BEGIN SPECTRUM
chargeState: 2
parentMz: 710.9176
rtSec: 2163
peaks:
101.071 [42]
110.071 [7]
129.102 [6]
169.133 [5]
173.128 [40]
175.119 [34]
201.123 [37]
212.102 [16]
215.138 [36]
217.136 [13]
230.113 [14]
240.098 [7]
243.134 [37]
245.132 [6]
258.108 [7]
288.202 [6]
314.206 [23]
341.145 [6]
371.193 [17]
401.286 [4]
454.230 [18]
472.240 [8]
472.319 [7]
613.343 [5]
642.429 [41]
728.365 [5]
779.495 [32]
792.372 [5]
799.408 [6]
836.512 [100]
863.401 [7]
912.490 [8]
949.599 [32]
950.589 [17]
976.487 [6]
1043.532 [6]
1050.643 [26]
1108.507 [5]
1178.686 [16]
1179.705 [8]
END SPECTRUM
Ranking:
* IEQTIGHGLAILR (prob. 0.50)
* IEQTLGHGLAILR (prob. 0.50)
I/L variants: identical fragment masses.
Neutral mass: 1419.821 Da
Matched peaks for the leading candidate:
immonium Q	101.071
immonium H	110.071
y1	175.119
internal QT-H2O	212.102
a2	215.138
internal QT	230.113
internal EQ-H2O	240.098
b2	243.134
internal EQ	258.108
y2	288.202
b3	371.193
y3	401.286
b4-H2O	454.230
b4	472.240
y4	472.319
y6	642.429
y7	779.495
y8	836.512
y9	949.599
y10	1050.643

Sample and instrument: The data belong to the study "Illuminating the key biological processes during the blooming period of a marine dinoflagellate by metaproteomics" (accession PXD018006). Biological source: Prorocentrum donghaiense. Conditions of this sample: material: cells (field phytoplankton); setting: coastal sea, dinoflagellate bloom area; extract: tryptic peptides, high-pH reversed-phase fraction. The proteins had been digested by trypsin. Measured on Q Exactive HF (HCD).